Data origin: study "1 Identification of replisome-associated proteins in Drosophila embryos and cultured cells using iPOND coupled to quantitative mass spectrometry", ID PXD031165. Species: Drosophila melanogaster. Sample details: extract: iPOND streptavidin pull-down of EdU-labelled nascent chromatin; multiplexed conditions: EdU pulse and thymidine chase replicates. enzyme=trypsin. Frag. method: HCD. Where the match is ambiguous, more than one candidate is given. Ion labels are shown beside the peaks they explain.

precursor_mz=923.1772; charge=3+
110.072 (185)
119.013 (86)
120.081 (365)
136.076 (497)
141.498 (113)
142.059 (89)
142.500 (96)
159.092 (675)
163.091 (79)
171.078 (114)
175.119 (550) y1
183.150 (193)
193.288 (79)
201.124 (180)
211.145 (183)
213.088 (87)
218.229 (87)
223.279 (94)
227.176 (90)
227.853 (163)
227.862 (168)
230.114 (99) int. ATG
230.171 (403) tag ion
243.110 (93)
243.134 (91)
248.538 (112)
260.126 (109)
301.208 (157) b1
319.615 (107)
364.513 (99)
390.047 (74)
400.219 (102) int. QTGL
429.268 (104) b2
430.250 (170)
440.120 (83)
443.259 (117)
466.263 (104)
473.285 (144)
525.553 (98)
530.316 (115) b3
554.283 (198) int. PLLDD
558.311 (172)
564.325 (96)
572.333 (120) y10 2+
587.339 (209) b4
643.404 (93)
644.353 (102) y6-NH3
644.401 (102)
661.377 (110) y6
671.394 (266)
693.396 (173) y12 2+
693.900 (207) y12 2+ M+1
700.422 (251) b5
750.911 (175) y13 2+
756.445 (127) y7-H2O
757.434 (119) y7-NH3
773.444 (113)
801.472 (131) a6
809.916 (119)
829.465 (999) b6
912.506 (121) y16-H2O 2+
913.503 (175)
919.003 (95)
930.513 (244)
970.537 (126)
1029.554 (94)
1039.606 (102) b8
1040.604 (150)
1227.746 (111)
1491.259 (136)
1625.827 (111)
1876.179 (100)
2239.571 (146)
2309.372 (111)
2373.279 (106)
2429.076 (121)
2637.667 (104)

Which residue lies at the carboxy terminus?
R, that is, arginine.

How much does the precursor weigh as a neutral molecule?
2766.510 Da, found by subtracting 1.00728 from the m/z and multiplying the difference by 3.

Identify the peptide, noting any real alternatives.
{"(tmt)-AQTGLEPLLDDIEQQILTATGRR": 0.99}

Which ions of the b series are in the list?
b1, b2, b3, b4, b5, b6 and b8.

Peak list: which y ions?
y1, y6, y10, y12 and y13.